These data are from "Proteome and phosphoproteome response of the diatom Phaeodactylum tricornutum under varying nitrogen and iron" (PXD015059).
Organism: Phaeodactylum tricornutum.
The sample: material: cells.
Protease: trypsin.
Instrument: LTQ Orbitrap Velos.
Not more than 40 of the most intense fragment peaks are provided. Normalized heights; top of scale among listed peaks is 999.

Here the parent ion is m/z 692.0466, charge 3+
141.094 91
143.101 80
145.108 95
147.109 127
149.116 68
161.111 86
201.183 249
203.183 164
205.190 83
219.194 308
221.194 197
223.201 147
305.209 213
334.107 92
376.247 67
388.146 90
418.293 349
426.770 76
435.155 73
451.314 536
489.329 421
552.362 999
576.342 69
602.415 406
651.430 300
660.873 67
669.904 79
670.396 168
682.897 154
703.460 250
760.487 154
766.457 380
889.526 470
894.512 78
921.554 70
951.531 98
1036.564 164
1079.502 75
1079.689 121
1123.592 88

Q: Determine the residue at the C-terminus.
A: Lysine [K].

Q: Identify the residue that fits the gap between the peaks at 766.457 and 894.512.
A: The residue mass of glutamine (Q) is 128.059, which matches the gap of 128.055.

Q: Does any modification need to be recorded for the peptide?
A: Yes, modified as follows: an iTRAQ 8-plex tag on the N-terminus, oxidation on M7 and an iTRAQ 8-plex tag on K14.

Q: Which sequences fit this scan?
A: {"[+304.2054]-LALTGEM[+15.9949]SGQDVTK[+304.2054]": "firm, 99%"}

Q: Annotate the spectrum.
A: 451.31: y1; 552.36: y2; 651.43: y3; 766.46: y4; 894.51: y5; 951.53: y6; 418.29: b1; 489.33: b2; 602.42: b3; 703.46: b4; 760.49: b5; 889.53: b6; 1036.56: b7; 1123.59: b8; 334.11: internal-GEM[+15.9949]; 388.15: internal-SGQD; 435.16: internal-TGEM[+15.9949]; 305.21: whole tag